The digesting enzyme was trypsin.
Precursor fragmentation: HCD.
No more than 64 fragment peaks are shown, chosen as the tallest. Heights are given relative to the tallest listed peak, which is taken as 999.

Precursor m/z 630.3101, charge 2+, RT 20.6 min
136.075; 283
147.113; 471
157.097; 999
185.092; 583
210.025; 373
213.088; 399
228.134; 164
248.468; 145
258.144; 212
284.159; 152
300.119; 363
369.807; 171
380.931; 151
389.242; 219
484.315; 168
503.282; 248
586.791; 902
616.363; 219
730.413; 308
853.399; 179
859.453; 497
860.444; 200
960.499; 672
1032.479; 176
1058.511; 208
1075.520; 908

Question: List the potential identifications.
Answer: SPDTENLNLEK 99%

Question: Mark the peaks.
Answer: 147.113 y1 | 157.097 a2 | 185.092 b2 | 213.088 int(PD) | 228.134 int(NL) | 258.144 y2-H2O | 300.119 b3 | 389.242 y3 | 503.282 y4 | 586.791 y10++ | 616.363 y5 | 730.413 y6 | 859.453 y7 | 960.499 y8 | 1058.511 y9-NH3 | 1075.520 y9

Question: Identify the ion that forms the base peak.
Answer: It is a2 at m/z 157.097: the first 2 residues (SP), charge 1+, minus CO.

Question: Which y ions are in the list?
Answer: y1, y3, y4, y5, y6, y7, y8, y9 and y10.

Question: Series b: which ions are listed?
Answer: b2 and b3.